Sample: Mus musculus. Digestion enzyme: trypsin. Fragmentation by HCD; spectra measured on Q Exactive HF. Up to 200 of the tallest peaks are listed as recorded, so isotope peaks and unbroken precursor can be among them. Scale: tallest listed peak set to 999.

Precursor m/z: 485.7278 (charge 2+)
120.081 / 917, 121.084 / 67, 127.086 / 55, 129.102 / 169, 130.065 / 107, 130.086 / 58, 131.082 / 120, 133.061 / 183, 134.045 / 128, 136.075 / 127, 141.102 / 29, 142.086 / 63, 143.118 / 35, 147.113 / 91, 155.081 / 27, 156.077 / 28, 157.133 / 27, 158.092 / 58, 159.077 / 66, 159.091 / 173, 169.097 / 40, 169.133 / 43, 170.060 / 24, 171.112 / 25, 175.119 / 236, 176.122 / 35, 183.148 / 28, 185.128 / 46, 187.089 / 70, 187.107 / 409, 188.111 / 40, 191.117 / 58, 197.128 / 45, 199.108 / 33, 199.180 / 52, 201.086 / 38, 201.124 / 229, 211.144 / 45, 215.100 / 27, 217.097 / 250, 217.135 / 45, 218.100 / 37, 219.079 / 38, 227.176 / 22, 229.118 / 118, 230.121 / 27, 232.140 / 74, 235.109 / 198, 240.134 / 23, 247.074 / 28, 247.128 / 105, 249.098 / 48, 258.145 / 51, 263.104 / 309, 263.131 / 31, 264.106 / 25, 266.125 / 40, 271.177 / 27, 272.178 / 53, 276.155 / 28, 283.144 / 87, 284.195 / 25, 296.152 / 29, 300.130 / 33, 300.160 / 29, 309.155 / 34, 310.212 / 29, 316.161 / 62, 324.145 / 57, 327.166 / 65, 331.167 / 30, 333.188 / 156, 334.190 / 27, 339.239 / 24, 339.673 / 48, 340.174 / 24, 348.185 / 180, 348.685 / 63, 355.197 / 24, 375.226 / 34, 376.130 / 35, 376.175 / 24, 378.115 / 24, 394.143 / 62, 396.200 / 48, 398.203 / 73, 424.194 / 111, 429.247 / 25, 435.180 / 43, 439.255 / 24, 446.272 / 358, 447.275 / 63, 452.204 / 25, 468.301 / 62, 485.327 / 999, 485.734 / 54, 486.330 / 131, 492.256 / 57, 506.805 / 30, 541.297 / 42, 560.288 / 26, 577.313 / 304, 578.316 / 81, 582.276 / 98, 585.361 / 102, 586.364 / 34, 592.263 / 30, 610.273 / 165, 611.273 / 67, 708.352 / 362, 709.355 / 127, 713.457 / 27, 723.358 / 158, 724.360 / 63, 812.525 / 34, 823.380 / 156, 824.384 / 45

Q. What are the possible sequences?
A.
* FDMMLTGR	confident, 99%

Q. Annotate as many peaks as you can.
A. 175.119 [y1] | 232.140 [y2] | 333.188 [y3] | 446.272 [y4] | 577.313 [y5] | 708.352 [y6] | 823.380 [y7] | 263.104 [b2] | 394.143 [b3] | 158.092 [y1-NH3] | 316.161 [y3-NH3] | 429.247 [y4-NH3] | 560.288 [y5-NH3] | 376.130 [b3-H2O] | 235.109 [a2] | 376.175 [int(MML)] | 378.115 [int(DMM)] | 120.081 [imm. F] | 121.084 [imm. F 13C] | 176.122 [y1 13C] | 264.106 [b2 13C] | 334.190 [y3 13C] | 447.275 [y4 13C] | 578.316 [y5 13C] | 709.355 [y6 13C] | 824.384 [y7 13C]

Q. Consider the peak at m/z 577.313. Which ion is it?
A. mz=577.313; ion=y5; description=the last 5 residues (MLTGR), charge 1+

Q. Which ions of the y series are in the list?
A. y1, y2, y3, y4, y5, y6 and y7.